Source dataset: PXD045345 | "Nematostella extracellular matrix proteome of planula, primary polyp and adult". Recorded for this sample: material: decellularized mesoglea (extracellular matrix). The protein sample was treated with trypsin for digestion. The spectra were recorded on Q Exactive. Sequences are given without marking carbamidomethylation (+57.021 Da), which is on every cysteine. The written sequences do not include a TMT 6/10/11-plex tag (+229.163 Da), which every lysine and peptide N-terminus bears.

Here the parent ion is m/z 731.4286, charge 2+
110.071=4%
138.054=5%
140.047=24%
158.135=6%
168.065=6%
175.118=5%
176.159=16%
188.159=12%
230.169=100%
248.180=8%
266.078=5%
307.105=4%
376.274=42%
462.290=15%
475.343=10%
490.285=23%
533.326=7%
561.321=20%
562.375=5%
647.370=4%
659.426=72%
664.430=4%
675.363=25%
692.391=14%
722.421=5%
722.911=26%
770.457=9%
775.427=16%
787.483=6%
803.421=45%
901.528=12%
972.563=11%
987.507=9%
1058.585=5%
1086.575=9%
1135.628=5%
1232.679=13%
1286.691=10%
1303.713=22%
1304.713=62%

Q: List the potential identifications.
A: PYANQPSVK
Posterior probability: 99%

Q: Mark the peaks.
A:
cleaved tag	230.169
y1	376.274
a2	462.290
y2	475.343
b2	490.285
a3	533.326
b3	561.321
y3	562.375
a4	647.370
y4	659.426
b4	675.363
precursor-H2O^2+	722.421
precursor-NH3^2+	722.911
y5-NH3	770.457
a5	775.427
y5	787.483
b5	803.421
y6	901.528
y7	972.563
b7	987.507
a8	1058.585
b8	1086.575
y8	1135.628